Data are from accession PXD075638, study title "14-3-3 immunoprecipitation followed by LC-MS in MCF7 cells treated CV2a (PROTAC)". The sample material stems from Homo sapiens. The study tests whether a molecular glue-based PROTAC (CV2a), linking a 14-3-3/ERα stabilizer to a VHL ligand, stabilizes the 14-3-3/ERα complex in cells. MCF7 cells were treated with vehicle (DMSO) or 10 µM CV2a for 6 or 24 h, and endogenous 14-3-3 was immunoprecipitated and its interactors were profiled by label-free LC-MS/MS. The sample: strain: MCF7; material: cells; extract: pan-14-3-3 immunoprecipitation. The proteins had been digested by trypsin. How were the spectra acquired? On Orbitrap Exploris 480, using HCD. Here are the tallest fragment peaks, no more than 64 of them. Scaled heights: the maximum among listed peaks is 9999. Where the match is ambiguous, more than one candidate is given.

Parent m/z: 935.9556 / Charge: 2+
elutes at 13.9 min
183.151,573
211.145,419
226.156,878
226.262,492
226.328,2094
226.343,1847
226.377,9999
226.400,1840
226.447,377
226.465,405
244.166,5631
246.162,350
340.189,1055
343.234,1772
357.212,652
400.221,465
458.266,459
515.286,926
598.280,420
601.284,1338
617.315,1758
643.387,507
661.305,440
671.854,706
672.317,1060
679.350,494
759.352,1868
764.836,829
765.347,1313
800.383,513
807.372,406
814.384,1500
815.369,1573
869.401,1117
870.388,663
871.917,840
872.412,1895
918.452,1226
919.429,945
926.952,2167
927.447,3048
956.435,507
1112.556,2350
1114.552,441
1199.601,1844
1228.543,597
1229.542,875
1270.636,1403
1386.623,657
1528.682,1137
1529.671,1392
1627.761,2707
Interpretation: KLDEDASPNEEKGDVPK
Estimated probability: 0.99
PTMs: none; Chemical formula: C78H127N21O32; Monoisotopic mass: 1869.8956 Da; Precursor error: +0.6 ppm; Intensity explained: 53%; Cleavages seen: 11 of 16; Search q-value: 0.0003; Protein match: Kinesin light chain 2 (KLC2, Q9H0B6); Position in protein: 145-161; Protein's organism: Homo sapiens; Residues whose order the peaks leave open: E4-D5, P8-E11, P16-K17
Ions assigned: 244.17: y2+ | 927.45: p-NH3++ | 1627.76: b15+ | 1112.56: y10+ | 926.95: p-H2O++ | 759.35: b7+ | 1199.60: y11+ | 343.23: y3+ | 815.37: y15++ | 814.38: b15++ | 1270.64: y12+ | 601.28: b5+ | 1528.68: b14+ | 672.32: b6+ | 340.19: b3-NH3+ | 515.29: y5+ | 226.16: y2-H2O+ | 1229.54: b11+ 13C | 871.92: y16++ | 764.84: b14++ | 357.21: b3+ | 1228.54: b11+ | 643.39: y6+ | 400.22: KGDV internal | 458.27: y4+